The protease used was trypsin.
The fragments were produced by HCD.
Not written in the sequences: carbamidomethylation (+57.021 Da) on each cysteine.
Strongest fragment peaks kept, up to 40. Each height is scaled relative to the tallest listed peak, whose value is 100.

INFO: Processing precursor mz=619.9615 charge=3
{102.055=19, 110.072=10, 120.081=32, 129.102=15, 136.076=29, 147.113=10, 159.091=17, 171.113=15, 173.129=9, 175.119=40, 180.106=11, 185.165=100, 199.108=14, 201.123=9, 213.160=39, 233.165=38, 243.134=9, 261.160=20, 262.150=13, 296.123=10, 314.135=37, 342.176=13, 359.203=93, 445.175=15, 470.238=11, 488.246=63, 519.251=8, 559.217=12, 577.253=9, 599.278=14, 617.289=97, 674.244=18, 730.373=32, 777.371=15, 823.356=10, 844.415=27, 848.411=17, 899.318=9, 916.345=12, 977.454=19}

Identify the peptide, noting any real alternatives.
1) IVPTDMNDQNLEEPSR, probability 0.99

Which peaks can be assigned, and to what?
mz,ion
102.055,imm. E
171.113,internal PT-CO
175.119,y1+
180.106,y3++
185.165,a2+
199.108,internal PT
213.160,b2+
243.134,internal LE
262.150,y2+
296.123,internal PTD-H2O
314.135,internal PTD
342.176,y3-NH3+
359.203,y3+
445.175,internal PTDM
470.238,y4-H2O+
488.246,y4+
559.217,internal PTDMN
599.278,y5-H2O+
617.289,y5+
674.244,internal PTDMND
730.373,y6+
823.356,y14++
844.415,y7+

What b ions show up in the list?
b2.

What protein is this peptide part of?
Alpha-1,2-mannosyltransferase ALG9 (ALG9, Q9H6U8), residues 511 to 526.

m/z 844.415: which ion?
The peak at m/z 844.415 comes from y7+, that is, the last 7 residues (NLEEPSR), charge 1+.